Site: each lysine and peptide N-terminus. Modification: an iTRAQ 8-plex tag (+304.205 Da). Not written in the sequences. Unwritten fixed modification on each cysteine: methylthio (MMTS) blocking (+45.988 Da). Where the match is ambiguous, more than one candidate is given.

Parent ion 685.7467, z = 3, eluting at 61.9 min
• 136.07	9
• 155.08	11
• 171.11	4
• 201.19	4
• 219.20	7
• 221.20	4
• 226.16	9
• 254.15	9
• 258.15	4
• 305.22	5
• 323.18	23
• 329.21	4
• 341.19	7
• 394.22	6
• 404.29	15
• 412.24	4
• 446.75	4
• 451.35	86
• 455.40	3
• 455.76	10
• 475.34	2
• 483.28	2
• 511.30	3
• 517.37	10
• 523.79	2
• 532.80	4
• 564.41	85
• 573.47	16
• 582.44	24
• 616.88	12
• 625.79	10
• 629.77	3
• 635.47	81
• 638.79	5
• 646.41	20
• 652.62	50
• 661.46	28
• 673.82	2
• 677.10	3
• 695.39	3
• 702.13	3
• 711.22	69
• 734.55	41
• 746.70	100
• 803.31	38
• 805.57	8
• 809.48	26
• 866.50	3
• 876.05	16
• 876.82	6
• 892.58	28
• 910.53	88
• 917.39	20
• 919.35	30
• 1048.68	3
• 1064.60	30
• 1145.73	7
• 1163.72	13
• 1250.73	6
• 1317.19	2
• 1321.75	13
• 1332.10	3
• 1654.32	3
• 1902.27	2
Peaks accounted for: [(226.16, "y1^2+ +K"), (564.41, "y2 +I"), (805.57, "y5 +AVA"), (892.58, "y6 +S"), (1048.68, "y8 +GV"), (1145.73, "y9 +P"), (404.29, "b1 +V"), (517.37, "b2 +I"), (646.41, "b3 +E"), (809.48, "b4 +Y"), (910.53, "b5 +T"), (1064.60, "b7 +PG"), (1250.73, "b9 +VS"), (1321.75, "b10 +A"), (254.15, "internal PGV"), (258.15, "internal VSA"), (341.19, "internal PGVS"), (511.30, "internal PGVSAV"), (136.07, "imm Y"), (305.22, "whole tag")]
Leading candidate: VIEYTPGVSAVAIK
Match confidence: 0.99
PTMs: only the fixed ones | Precursor error: -2.6 ppm | Bonds covered: 12 of 13 | Observed mass: 2054.218 Da

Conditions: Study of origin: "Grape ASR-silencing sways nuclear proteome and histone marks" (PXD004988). The sample analysed here came from Vitis vinifera. Recorded for this sample: strain: 41B embryogenic cell line; material: nuclei of embryogenic suspension cells; medium: half-strength MS medium with glycerol, maltose and naphthoxyacetic acid; extract: NaCl fraction (nucleosolic proteins); itraq mix: wild type (4 channels) and VvMSA-RNAi (4 channels). For digestion, trypsin was used. Instrument used: LTQ Orbitrap Velos.